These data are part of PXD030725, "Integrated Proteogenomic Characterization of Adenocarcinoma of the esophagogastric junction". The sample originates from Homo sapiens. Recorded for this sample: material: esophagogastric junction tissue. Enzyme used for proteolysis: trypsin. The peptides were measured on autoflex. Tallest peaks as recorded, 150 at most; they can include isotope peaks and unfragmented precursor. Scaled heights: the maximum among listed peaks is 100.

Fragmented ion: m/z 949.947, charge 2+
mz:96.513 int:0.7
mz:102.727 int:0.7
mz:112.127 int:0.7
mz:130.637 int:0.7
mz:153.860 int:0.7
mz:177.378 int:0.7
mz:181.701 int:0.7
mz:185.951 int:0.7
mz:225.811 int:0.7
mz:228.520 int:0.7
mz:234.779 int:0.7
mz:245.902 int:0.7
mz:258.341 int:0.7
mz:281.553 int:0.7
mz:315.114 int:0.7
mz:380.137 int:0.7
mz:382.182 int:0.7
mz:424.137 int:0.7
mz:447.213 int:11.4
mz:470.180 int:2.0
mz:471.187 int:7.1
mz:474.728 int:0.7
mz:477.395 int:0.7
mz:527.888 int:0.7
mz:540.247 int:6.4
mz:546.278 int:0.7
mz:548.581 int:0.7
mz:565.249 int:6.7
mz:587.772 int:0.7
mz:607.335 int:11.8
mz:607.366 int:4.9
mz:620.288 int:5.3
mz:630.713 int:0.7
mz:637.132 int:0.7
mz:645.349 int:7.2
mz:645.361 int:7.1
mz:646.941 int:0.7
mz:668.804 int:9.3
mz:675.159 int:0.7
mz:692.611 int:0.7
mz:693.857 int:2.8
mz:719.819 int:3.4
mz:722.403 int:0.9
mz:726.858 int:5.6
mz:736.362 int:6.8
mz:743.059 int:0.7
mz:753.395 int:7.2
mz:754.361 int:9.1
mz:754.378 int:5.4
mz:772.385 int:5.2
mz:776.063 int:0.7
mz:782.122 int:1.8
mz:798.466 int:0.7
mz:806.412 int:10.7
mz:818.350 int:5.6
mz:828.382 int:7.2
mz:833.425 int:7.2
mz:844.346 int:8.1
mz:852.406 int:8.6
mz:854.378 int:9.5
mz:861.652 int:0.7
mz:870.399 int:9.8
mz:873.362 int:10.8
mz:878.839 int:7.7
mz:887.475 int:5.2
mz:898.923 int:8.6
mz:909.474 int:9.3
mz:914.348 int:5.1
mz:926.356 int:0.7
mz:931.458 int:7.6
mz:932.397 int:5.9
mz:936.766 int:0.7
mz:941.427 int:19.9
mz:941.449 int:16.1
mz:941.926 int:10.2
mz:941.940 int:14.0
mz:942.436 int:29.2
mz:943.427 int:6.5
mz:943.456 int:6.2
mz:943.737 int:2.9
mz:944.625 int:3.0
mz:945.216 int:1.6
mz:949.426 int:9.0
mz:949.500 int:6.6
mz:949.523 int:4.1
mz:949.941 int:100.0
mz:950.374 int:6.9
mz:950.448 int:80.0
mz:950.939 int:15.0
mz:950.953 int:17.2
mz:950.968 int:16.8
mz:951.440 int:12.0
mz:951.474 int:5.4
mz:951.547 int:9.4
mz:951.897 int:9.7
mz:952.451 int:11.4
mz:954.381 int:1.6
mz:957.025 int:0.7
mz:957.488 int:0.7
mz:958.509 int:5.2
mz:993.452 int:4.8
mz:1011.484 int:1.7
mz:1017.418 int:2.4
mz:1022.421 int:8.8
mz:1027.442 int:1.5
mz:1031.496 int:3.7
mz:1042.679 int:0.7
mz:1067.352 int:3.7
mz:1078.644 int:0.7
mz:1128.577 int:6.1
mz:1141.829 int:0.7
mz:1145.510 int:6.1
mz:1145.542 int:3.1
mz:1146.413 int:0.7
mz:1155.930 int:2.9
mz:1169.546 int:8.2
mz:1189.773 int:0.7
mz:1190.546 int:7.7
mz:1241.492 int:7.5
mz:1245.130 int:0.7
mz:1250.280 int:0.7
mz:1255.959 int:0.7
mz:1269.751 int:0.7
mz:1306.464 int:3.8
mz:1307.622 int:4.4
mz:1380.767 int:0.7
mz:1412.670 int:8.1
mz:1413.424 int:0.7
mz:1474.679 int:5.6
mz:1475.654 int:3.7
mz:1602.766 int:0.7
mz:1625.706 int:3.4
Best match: QKDDPVANMEPVQGENK (0.90)
Share of listed intensity explained: 35%; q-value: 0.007; Species: Homo sapiens; Measured neutral mass: 1897.879 Da
Marked peaks: 447.213 is y4, 1031.496 is y9, 1145.510 is y10, 1412.670 is y13, 754.378 is b7, 753.395 is y7-H2O, 1625.706 is y15-NH3, 470.180 is b4-NH3, 736.362 is b7-H2O, 941.427 is prec-NH3++, 949.941 is prec++, 941.926 is prec-NH3++ isotope, 950.448 is prec++ isotope, 950.953 is prec++ 2nd isotope